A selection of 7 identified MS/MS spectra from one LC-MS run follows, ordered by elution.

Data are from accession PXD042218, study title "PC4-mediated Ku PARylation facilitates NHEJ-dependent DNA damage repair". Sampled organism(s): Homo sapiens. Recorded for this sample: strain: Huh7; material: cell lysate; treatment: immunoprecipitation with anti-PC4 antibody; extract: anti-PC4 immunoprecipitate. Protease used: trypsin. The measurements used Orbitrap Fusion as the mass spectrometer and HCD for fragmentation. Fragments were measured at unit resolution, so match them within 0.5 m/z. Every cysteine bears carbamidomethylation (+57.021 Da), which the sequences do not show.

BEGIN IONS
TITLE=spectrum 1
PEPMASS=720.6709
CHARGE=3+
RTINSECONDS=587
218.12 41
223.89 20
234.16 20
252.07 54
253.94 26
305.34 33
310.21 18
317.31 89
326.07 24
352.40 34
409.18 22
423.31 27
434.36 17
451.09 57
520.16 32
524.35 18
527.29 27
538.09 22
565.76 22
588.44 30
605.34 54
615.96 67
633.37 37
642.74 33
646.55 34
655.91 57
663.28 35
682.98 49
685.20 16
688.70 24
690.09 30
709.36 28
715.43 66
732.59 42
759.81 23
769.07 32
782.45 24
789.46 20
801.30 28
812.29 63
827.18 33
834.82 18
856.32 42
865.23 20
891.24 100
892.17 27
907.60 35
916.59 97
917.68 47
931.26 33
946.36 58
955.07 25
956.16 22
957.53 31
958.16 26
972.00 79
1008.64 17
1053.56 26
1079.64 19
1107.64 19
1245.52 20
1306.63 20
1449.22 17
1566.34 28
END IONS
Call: GGHGAASPSEKGAHPSGGADDVAK (90%)
Taxon: Homo sapiens
Labelled peaks:
218.12  y2
234.16  b3-H2O
252.07  b3
317.31  y3
423.31  a6
451.09  b6
520.16  b7-H2O
527.29  y11^2+
538.09  b7
682.98  y22^3+
732.59  y8
801.30  y9-H2O
812.29  y17^2+
865.23  b20^2+
891.24  y19^2+
916.59  y10
917.68  y10 13C
955.07  y21^2+
972.00  b22^2+
1053.56  y11
1107.64  b13

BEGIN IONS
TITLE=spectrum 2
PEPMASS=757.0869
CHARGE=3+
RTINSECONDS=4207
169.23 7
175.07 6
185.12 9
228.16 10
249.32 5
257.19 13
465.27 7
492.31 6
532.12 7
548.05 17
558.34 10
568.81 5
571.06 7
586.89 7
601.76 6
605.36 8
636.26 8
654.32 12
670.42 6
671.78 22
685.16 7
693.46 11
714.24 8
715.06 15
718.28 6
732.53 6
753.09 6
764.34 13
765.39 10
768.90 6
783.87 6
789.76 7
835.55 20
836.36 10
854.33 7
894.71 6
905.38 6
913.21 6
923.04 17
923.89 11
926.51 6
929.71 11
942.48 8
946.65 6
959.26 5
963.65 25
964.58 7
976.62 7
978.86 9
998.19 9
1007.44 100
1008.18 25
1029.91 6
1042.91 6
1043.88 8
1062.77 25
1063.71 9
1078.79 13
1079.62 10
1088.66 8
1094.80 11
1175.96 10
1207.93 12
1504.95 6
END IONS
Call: KKPAGPSVSELIVQAASSSKER (99%)
Taxon: Homo sapiens
Labelled peaks:
175.07  y1
257.19  b2
532.12  y10^2+
548.05  b11^2+
636.26  y12-H2O^2+
654.32  b13^2+
671.78  y20^3+
693.46  y6
718.28  b14^2+
753.09  y14^2+
764.34  y7
835.55  y8
836.36  y8 13C
894.71  y17^2+
923.04  y18^2+
946.65  y9-NH3
963.65  y9
998.19  y20-H2O^2+
1007.44  y20^2+
1062.77  y10
1063.71  y10 13C
1094.80  b11
1175.96  y11
1207.93  b12
1504.95  y14

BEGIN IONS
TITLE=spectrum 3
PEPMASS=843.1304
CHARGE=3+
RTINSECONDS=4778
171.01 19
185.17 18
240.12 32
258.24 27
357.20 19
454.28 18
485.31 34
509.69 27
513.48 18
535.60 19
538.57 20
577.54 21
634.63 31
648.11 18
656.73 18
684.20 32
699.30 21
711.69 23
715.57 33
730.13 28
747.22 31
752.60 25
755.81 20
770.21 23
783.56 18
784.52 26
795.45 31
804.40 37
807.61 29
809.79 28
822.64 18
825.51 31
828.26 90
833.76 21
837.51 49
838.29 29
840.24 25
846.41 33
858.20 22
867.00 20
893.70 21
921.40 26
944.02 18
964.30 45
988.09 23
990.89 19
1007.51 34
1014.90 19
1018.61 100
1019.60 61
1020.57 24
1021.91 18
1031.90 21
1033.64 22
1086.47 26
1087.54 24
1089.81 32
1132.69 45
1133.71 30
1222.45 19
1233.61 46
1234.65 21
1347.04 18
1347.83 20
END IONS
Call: VSAVKADLGKIVLTNPVCTEVGEK (90%)
Labelled peaks:
258.24  b3
357.20  b4
485.31  b5 or b10^2+
648.11  b13^2+
656.73  b19^3+
755.81  b15^2+
784.52  b8
804.40  b16^2+ or y7-H2O
837.51  p-H2O^3+
921.40  y8
1018.61  y9
1019.60  y9 13C
1086.47  y20^2+
1132.69  y10
1133.71  y10 13C
1233.61  y11
1234.65  y11 13C

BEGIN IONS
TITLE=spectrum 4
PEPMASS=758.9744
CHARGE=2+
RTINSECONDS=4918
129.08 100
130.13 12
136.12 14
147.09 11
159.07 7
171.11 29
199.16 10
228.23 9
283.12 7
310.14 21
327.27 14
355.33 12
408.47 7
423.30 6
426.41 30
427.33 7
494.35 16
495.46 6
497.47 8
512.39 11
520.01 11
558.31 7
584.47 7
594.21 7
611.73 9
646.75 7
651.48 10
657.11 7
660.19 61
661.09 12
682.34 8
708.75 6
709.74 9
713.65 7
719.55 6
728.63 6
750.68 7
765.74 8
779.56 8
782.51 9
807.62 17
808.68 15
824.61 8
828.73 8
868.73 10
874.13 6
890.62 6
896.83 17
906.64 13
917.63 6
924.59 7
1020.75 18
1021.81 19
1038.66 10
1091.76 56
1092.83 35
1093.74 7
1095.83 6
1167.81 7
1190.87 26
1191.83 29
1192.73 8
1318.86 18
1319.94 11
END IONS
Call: VVKVANVSLLALYK (99%)
Taxon: Homo sapiens
Labelled peaks:
129.08  y1-H2O
136.12  Y immonium
147.09  y1
171.11  a2
199.16  b2
310.14  y2
327.27  b3
408.47  b4-H2O
423.30  y3
426.41  b4
427.33  b4 13C
494.35  y4
495.46  y4 13C
497.47  b5
512.39  b10^2+
660.19  y12^2+
709.74  y13^2+
779.56  b8-H2O
807.62  y7
906.64  y8
1020.75  y9
1091.76  y10
1092.83  y10 13C
1190.87  y11 or b12-NH3
1318.86  y12
1319.94  y12 13C

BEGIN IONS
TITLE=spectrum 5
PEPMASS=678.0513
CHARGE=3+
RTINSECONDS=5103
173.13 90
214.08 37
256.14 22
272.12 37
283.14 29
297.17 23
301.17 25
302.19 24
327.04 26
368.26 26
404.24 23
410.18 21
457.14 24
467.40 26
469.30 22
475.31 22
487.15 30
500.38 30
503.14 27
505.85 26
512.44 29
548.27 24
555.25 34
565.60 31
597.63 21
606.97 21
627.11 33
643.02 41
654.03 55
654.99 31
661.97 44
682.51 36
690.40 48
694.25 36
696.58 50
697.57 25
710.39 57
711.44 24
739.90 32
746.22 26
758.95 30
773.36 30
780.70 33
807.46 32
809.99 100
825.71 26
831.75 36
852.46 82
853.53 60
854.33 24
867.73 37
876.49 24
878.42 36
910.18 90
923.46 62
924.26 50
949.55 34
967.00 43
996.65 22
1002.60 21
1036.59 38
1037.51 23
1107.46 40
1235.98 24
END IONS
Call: GGVSLAALKKALAAAGYDVEK (99%)
Taxon: Homo sapiens
Labelled peaks:
214.08  b3
283.14  b4-H2O
301.17  b4
555.25  b12^2+
661.97  b15^2+
682.51  y13^2+
690.40  b16^2+
710.39  y6
711.44  y6 13C
809.99  y16^2+
852.46  y8
910.18  y18^2+
923.46  y9
996.65  b11
1036.59  y10
1037.51  y10 13C
1107.46  y11

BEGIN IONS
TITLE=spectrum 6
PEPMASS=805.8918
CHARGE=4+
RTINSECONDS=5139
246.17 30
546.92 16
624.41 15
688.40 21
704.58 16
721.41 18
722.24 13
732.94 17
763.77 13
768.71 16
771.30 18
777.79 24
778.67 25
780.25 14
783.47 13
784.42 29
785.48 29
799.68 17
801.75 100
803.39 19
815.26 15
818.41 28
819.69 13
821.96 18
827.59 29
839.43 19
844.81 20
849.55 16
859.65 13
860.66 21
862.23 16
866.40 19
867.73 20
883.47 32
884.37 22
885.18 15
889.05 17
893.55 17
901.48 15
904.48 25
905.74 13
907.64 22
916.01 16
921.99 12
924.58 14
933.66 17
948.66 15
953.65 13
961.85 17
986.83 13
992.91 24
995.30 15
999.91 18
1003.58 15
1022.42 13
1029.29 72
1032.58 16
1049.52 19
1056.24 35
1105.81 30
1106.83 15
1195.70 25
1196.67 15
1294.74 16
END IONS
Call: HSDGNLCVKVTDDLVCLVYKTDQAQDVK (99%)
Taxon: Homo sapiens
Labelled peaks:
246.17  y2
624.41  b6
688.40  y6
704.58  y12^2+ or y18^3+
721.41  b13^2+
784.42  b7 or y13^2+
801.75  p-H2O^4+
803.39  y7
818.41  b15-H2O^2+
827.59  b15^2+
866.40  b8-NH3
883.47  b8
884.37  b8 13C
904.48  y8
907.64  b16^2+
1032.58  y9
1056.24  y18^2+
1105.81  y19^2+
1195.70  y10
1196.67  y10 13C
1294.74  y11

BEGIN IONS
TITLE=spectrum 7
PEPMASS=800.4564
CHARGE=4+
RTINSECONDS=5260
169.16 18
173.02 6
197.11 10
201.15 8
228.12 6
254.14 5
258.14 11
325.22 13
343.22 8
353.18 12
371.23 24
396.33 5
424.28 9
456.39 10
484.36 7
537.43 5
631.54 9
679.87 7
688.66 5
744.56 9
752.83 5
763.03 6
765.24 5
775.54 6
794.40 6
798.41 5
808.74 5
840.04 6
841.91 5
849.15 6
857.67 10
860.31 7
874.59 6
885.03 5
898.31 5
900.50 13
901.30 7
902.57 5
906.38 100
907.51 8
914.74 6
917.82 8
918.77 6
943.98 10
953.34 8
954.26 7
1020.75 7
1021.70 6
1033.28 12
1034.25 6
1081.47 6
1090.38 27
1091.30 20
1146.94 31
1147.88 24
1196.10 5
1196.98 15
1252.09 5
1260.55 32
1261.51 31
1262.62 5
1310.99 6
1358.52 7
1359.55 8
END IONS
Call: ISLGLPVGAVINCADNTGAKNLYIISVKGIK (90%)
Taxon: Homo sapiens
Labelled peaks:
201.15  b2
343.22  a4
353.18  b4-H2O
371.23  b4
456.39  a5
484.36  b5
631.54  y6
688.66  y12^2+
744.56  y7
857.67  y8
860.31  y16^2+
917.82  y17^2+
943.98  y18-H2O^2+ or y27^3+
953.34  y18^2+
1033.28  y19^2+
1090.38  y20^2+ or b22^2+
1146.94  y21^2+
1196.10  y22^2+
1260.55  y24^2+
1358.52  y26^2+